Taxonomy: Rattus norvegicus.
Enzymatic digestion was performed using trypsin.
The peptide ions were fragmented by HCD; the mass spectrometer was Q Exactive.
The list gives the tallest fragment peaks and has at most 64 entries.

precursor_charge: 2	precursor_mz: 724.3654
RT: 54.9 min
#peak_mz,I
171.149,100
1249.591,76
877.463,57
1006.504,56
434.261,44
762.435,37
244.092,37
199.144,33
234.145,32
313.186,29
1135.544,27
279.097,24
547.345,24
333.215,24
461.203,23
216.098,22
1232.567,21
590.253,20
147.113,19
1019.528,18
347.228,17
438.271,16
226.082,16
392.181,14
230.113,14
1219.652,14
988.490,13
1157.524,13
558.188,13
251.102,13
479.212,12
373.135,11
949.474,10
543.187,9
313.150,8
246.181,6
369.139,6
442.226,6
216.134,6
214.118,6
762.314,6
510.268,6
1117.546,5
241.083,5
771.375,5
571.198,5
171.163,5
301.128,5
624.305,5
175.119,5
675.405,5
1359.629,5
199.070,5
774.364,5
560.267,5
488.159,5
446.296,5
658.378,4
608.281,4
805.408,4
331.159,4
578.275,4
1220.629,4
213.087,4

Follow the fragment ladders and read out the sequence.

With a charge of 2+, the precursor at m/z 724.3654 amounts to 1446.716 Da as a neutral molecule.

y ladder as read from the C-terminus, with water plus a proton (19.018) as the base:
y1 147.113: +128.095 = K
y2 234.145: +87.032 = S
y3 347.228: +113.083 = L/I
y4 434.261: +87.033 = S
y5 547.345: +113.084 = L/I
y6 675.405: +128.060 = Q
y7 762.435: +87.030 = S
y8 877.463: +115.028 = D
y9 1006.504: +129.041 = E
y10 1135.544: +129.040 = E
y11 1249.591: +114.047 = N
Whole peptide (MH+) minus the last y ion: 198.13 = a mass that would fit V + V

b series, reading in from the N-terminus, initial value a proton (1.007):
b2 199.144: +198.137 = a mass that would fit V + V
b3 313.186: +114.042 = N
b4 442.226: +129.040 = E

The steps fix [gap 198.137]NEEDSQLSLSK, where a mass stands for residues that they leave open. Mass does not tell L from I, so L stands for either.

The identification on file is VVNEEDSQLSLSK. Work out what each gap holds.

VV accounts for the 198.137 gap (calc. 198.137).
Its calculated mass is 1446.720 Da, and the precursor gives 1446.716.

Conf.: firm, 99%
Annotated peaks:
y1: 147.113
y2: 234.145
y3: 347.228
y4: 434.261
y5: 547.345
y6: 675.405
y7: 762.435
y8: 877.463
y9: 1006.504
y10: 1135.544
y11: 1249.591
b2: 199.144
b3: 313.186
b4: 442.226
y2-H2O: 216.134
y6-NH3: 658.378
y9-H2O: 988.490
y10-H2O: 1117.546
y11-NH3: 1232.567
a2: 171.149
internal VN: 214.118
internal SQ: 216.098
internal NE-H2O: 226.082
internal NE: 244.092
internal NEE: 373.135
internal NEED: 488.159